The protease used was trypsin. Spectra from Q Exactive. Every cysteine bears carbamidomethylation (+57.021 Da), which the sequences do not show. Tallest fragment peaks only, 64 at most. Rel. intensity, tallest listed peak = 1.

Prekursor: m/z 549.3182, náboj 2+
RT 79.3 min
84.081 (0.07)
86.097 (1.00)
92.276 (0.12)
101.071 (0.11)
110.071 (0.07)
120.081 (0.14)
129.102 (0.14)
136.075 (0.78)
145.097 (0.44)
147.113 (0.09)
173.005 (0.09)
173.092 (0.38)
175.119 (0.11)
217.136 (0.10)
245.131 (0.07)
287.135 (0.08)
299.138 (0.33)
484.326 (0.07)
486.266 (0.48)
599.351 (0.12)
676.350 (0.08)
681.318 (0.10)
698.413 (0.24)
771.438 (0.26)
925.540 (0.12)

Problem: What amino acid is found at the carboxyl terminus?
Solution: K = lysine.

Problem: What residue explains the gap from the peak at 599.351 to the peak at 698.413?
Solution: The gap amounts to 99.062; the matching residue is valine (V) at residue mass 99.068.

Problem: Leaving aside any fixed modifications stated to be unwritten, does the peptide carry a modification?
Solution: Nope.

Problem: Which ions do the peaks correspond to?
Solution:
86.097: Imm-L/I
486.266: y5
145.097: a2
173.092: b2
698.413: y7
129.102: y1-H2O
925.540: y10
599.351: y6
147.113: y1
287.135: b4
84.081: Imm-K-NH3

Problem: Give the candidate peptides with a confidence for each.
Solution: TAGGIVLPGNAK
How sure: 99%
Could also be: none found